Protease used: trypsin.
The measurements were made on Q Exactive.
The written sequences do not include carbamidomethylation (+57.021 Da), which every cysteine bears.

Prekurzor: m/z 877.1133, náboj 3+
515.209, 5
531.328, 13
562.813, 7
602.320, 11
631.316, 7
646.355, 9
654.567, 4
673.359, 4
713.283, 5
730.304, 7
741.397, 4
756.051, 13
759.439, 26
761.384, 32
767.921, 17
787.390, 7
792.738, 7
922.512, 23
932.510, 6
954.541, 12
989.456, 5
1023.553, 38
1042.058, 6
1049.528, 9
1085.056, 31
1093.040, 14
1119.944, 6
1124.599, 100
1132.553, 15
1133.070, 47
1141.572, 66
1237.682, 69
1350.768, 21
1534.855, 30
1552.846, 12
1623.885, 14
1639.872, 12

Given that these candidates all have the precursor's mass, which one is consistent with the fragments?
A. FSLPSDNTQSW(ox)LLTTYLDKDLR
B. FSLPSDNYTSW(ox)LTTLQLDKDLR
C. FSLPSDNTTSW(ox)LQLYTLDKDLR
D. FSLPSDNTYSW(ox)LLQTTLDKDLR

A (FSLPSDNTQSW(ox)LLTTYLDKDLR). b and y ions that find a matching peak: 13 for A, 6 for B, 7 for C and 6 for D.

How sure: fairly confident
What each peak is: 531.328: y4, 646.355: y5, 759.439: y6, 922.512: y7, 1023.553: y8, 1124.599: y9, 1237.682: y10, 1350.768: y11, 1552.846: y12, 1639.872: y13, 1049.528: y17^2, 1093.040: y18^2, 1141.572: y19^2, 761.384: y19^3, 767.921: y12-H2O^2, 1133.070: y19-NH3^2, 515.209: internal-PSDNT